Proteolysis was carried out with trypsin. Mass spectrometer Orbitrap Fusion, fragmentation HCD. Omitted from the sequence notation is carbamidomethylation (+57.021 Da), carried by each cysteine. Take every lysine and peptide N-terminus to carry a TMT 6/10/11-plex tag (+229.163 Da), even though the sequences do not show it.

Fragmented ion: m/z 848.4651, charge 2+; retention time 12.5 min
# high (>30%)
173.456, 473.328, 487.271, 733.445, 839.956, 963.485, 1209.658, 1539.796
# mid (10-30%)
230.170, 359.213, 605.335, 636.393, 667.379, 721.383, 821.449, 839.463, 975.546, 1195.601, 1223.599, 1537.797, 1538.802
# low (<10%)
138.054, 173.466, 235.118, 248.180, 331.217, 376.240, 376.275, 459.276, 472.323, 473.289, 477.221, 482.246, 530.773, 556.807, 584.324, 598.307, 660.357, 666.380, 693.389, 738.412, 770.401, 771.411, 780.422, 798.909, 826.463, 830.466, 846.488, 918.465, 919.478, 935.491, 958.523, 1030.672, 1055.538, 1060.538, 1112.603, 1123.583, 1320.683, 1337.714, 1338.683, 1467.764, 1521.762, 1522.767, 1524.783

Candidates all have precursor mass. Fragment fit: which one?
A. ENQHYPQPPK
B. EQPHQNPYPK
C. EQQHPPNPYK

Candidate B: EQPHQNPYPK.

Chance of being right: 99%
Assigned peaks: y1 +K at 376.28, y2 +P at 473.33, y3 +Y at 636.39, y4 +P at 733.45, y6 +QN at 975.55, y7 +H at 1112.60, y7++ at 556.81, y8 +P at 1209.66, y8++ at 605.34, y9 +Q at 1337.71, b1 +E at 359.21, b2 +Q at 487.27, b3 +P at 584.32, b4 +H at 721.38, b6 +QN at 963.49, b6++ at 482.25, b7 +P at 1060.54, b7++ at 530.77, b8 +Y at 1223.60, y5-NH3 at 830.47, y6-NH3 at 958.52, y9-NH3 at 1320.68, a1 at 331.22, a2 at 459.28, a4 at 693.39, a6 at 935.49, a8 at 1195.60, parent-H2O++ at 839.46, parent-NH3++ at 839.96, internal-PH at 235.12, internal-PHQN at 477.22, intact tag at 230.17